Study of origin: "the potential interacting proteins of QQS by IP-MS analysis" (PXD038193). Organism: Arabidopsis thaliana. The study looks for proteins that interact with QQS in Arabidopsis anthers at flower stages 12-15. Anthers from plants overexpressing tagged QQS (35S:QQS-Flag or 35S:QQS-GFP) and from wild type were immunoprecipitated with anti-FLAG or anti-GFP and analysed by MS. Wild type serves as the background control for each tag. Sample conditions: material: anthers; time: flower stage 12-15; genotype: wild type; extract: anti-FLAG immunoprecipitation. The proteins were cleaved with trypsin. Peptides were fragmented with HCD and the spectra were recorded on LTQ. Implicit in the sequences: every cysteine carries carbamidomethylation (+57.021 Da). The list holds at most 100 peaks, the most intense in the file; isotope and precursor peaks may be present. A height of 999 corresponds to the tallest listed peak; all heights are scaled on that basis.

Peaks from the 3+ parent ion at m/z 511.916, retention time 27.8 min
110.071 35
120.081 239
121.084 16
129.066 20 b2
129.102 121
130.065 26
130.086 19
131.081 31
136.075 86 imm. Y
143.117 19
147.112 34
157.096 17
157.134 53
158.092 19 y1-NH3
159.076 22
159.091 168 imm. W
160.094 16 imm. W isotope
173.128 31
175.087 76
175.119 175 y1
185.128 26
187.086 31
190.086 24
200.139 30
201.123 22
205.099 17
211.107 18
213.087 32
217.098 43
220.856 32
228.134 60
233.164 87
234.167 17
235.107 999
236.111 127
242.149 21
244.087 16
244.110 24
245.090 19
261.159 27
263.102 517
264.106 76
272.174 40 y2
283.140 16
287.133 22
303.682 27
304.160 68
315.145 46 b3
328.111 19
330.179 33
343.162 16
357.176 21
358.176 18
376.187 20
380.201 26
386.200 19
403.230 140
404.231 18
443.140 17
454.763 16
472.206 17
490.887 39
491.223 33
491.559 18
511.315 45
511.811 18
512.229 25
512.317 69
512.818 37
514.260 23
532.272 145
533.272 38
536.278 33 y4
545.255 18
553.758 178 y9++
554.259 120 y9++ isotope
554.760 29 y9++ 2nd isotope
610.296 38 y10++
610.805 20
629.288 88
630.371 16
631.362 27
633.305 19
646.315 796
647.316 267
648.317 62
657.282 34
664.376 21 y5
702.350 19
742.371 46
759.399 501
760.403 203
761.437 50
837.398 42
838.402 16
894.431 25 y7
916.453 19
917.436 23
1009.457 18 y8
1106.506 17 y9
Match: AGWLPDDDKTYPR
Probability correct: 0.99
Also possible: -
Modified residues: none | Molecular formula: C69H100N18O22 | Theoretical neutral mass: 1532.7260 Da | Bonds covered: 9 of 12 | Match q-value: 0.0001 | Neutral mass: 1532.726 Da | Stretches of unproven order: A1-G2, T10-Y11